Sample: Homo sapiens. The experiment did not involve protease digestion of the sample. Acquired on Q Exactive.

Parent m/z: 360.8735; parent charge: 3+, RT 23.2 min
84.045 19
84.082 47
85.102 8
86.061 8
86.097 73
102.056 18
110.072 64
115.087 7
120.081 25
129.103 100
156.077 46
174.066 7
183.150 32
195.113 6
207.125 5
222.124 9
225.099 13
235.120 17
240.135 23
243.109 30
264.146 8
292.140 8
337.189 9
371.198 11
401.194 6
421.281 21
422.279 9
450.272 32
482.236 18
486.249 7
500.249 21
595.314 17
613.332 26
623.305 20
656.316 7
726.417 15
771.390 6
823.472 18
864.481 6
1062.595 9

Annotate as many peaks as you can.
y(1) +H: 156.077
y(2) +S: 243.109
y(4) +EK: 500.249
y(5) +L: 613.332
y(6) +L: 726.417
y(7) +P: 823.472
y(2)-H2O: 225.099
y(4)-H2O: 482.236
b(2)-H2O: 240.135
b(3)-H2O: 337.189
b(4)-H2O: 450.272
a(1): 102.056
immonium E-H2O: 84.045
immonium K-NH3: 84.082
immonium L/I: 86.097
immonium H: 110.072

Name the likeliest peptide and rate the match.
EKPLLEKSH
Estimated probability: 0.99